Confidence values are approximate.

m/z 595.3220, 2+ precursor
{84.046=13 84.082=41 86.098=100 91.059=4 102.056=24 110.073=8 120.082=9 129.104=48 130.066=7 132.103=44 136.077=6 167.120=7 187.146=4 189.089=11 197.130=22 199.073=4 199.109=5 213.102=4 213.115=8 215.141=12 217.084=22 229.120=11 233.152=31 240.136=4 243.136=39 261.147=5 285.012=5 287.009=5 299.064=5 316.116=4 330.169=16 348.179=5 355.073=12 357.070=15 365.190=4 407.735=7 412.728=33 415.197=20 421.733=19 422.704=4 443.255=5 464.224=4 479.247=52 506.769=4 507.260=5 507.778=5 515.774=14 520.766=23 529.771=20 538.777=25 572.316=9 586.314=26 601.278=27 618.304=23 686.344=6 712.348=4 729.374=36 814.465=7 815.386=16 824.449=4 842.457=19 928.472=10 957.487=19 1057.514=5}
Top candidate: REEWKLDTL (0.99)
Modified residues: none
Formula: C53H84N14O17
Monoisotopic mass: 1188.6139 Da
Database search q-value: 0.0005
Neutral mass: 1188.629 Da
Peak labels: Imm-E-H2O (84.05), Imm-K-NH3 (84.08), Imm-L/I (86.10), Imm-E (102.06), y1 (132.10), int DT-CO (189.09), int DT-H2O (199.07), y2-H2O (215.14), int DT (217.08), int LD (229.12), y2 (233.15), y3-H2O (330.17), y3 (348.18), b5++ (365.19), b6-H2O++ (412.73), b3 (415.20), b6++ (421.73), y4-H2O (443.26), b7++ (479.25), b8-H2O++ (520.77), b8++ (529.77), p-H2O++ (586.31), b4 (601.28), b5-NH3 (712.35), b5 (729.37), a6 (814.47), b6-H2O (824.45), b6 (842.46), b7 (957.49)

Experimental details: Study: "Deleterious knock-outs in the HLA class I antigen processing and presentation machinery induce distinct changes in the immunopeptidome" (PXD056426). Organism of origin: Homo sapiens. Recorded for this sample: strain: HAP1; material: cultured cells; extract: HLA class I immunopeptides (W6/32 immunoprecipitation). Which protease was used? None; the peptides were measured undigested. Precursors were fragmented using HCD; instrument: Q Exactive HF.